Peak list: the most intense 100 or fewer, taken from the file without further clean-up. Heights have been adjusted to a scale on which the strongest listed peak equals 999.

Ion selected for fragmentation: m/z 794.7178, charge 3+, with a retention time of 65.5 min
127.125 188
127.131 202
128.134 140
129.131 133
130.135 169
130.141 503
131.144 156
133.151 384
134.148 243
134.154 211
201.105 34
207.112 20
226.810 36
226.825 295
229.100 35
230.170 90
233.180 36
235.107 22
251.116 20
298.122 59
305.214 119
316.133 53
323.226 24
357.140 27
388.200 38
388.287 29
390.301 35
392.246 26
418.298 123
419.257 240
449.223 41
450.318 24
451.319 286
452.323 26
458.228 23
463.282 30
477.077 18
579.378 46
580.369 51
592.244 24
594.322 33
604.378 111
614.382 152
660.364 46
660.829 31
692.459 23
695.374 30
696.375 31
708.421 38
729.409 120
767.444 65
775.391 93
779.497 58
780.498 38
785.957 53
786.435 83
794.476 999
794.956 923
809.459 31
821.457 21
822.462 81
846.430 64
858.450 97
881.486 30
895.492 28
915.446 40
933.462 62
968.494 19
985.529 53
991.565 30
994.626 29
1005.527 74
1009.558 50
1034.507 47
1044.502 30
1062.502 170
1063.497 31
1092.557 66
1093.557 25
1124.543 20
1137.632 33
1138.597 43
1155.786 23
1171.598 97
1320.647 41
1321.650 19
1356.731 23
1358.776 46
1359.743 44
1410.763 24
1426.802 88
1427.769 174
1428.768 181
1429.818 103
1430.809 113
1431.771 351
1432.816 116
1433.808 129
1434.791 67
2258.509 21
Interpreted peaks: 451.319 -> y1 | 614.382 -> y2 | 729.409 -> y3 | 858.450 -> y4 | 1005.527 -> y5 | 1092.557 -> y6 | 1320.647 -> y8 | 660.829 -> y8^2+ | 419.257 -> b1 | 660.364 -> b4 | 775.391 -> b5 | 846.430 -> b6 | 933.462 -> b7 | 1062.502 -> b8 | 915.446 -> b7-H2O | 1044.502 -> b8-H2O | 1034.507 -> a8 | 298.122 -> PMS-H2O internal | 316.133 -> PMS internal | 357.140 -> PGSD internal | 592.244 -> PMSFE internal | 305.214 -> whole tag | 127.125 -> reporter | 127.131 -> reporter | 128.134 -> reporter | 129.131 -> reporter | 130.135 -> reporter | 130.141 -> reporter | 131.144 -> reporter | 133.151 -> reporter | 134.148 -> reporter | 134.154 -> reporter | 452.323 -> y1 iso1 | 1063.497 -> b8 iso1 | 1093.557 -> y6 iso1 | 1321.650 -> y8 iso1
Interpretation: (+304.21)-NPGSDASEPMSFEDYK(+304.21)
Match confidence: 0.95
Alternatives: (+304.21)-NPGSDASEPMSFDEYK(+304.21) (0.05)
Elemental formula: C91[13C]14H158N20[15N]4O36S
Theoretical neutral mass: 2381.1342 Da
Mass error: -1.1 ppm
Matched intensity: 44%
Bond coverage: 12 of 15
Stretches of unproven order: P2-S4, P9-M10

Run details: Proteolysis: trypsin. Analysis was carried out on Orbitrap Fusion Lumos.